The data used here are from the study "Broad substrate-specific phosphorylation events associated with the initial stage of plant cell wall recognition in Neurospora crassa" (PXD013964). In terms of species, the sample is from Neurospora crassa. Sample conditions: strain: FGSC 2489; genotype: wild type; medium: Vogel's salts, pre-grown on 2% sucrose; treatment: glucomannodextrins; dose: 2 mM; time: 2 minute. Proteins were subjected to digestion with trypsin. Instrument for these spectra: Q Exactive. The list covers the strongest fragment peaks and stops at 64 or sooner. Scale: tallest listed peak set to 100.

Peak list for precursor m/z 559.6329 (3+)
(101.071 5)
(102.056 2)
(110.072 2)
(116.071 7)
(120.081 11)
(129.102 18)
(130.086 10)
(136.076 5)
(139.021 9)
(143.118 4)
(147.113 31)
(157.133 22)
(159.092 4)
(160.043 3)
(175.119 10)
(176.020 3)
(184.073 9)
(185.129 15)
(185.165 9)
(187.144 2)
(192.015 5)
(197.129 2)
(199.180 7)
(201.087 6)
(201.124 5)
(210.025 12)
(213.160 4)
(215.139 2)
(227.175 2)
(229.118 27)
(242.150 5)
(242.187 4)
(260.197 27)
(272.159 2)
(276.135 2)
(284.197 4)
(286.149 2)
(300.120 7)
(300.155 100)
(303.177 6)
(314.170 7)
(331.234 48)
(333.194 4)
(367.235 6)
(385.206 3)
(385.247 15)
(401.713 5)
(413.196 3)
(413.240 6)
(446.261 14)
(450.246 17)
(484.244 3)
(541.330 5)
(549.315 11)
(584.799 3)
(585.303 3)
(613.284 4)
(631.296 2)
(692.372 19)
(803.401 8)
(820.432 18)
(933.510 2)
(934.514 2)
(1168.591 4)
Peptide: ESTIAEIIQE(+14.02)VFQR (90%)
Modifications: methylation on E10
Chemical formula: C74H121N19O25
Calculated mass: 1675.8781 Da
Error: -0.7 ppm
Matched intensity: 23%
Species: Neurospora crassa
Residues whose order the peaks leave open: E1-E6
Peak assignments: y1 at 175.119 | y2 at 303.177 | y3 at 450.246 | y4 at 549.315 | y5 at 692.372 | y6 at 820.432 | y7 at 933.510 | b6 at 631.296 | y2-NH3 at 286.149 | y6-NH3 at 803.401 | y6-H2O^2+ at 401.713 | b3-H2O at 300.120 | b5-H2O at 484.244 | b6-H2O at 613.284 | a1 at 102.056 | int IAE at 314.170 | int IQE(+14.02) at 385.206 | imm. Q at 101.071 | imm. F at 120.081 | y7 isotope at 934.514